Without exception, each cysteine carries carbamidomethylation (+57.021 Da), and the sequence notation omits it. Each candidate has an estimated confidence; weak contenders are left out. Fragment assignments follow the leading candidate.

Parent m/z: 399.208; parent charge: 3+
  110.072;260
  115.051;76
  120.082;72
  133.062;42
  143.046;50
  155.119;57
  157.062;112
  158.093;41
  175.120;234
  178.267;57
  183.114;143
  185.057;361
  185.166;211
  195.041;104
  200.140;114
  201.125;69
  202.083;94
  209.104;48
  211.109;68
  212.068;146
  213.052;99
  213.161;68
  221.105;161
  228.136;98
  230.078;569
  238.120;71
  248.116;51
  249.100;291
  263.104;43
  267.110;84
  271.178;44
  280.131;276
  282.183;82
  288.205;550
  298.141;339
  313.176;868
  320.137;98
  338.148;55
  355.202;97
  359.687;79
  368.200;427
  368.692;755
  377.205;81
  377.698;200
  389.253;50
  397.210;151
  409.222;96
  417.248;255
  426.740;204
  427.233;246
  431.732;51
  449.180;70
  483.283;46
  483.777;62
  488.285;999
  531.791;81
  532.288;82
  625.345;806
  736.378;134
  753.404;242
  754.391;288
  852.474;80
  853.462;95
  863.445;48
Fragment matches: 175.120 is y1, 288.205 is y2, 417.248 is y3, 488.285 is y4, 625.345 is y5, 313.176 is y5²⁺, 754.391 is y6, 377.698 is y6²⁺, 853.462 is y7, 427.233 is y7²⁺, 483.777 is y8²⁺, 230.078 is b2, 158.093 is y1-NH3, 271.178 is y2-NH3, 736.378 is y6-H2O, 368.692 is y6-H2O²⁺, 531.791 is y9-H2O²⁺, 532.288 is y9-NH3²⁺, 212.068 is b2-H2O, 213.052 is b2-NH3, 202.083 is a2, 185.166 is int(IV-CO), 200.140 is int(NI-CO), 209.104 is int(HA), 213.161 is int(IV), 228.136 is int(NI), 267.110 is int(Q(deam)H), 338.148 is int(Q(deam)HA), 110.072 is imm. H
Putative peptide: DNIVQ(deam)HAELR
How sure: 90%
Other contenders: none found
Modifications: deamidation on Q5
Calculated monoisotopic mass: 1194.5993 Da
Intensity explained: 64%
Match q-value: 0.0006
Order taken from the database: D1-N2

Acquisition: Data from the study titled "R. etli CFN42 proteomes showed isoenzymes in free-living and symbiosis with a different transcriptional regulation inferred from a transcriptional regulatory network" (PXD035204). This sample is of Rhizobium etli CFN 42 origin. Sample conditions: strain: CFN42; material: bacteroids from root nodules; setting: symbiosis with Phaseolus vulgaris; time: 18 days post-inoculation. Enzyme: trypsin. The spectra come from LTQ, and fragmentation was by HCD.